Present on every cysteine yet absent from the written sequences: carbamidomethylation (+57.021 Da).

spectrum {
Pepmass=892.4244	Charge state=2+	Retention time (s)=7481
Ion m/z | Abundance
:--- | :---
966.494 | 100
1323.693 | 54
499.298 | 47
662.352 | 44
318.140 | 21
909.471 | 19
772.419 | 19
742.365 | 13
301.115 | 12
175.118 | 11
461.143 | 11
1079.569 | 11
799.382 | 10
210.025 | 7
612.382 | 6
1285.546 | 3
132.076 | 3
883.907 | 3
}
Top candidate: GENCPFIGHCLPGAVR (99%)
Molecular formula: C76H118N24O22S2 | Theoretical neutral mass: 1782.8294 Da | Error: +2.7 ppm | Cleavages seen: 10 of 15 | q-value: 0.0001
Annotated peaks: y9 at 966.494, y12 at 1323.693, y5 at 499.298, y12^2 at 662.352, y8 at 909.471, y7 at 772.419, y13^2 at 742.365, b3 at 301.115, y1 at 175.118, b4 at 461.143, y10 at 1079.569, y14^2 at 799.382, y6 at 612.382, b11 at 1285.546, p-NH3^2 at 883.907

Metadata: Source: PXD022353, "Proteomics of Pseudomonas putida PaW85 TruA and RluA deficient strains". The sample is from Pseudomonas putida KT2440. Conditions of this sample: strain: PaW85 (KT2440 isogenic); material: whole cells; genotype: truA deletion; medium: M9 glucose + casamino acids; time: mid-log phase. Proteolysis: trypsin. Which instrument? LTQ Orbitrap XL.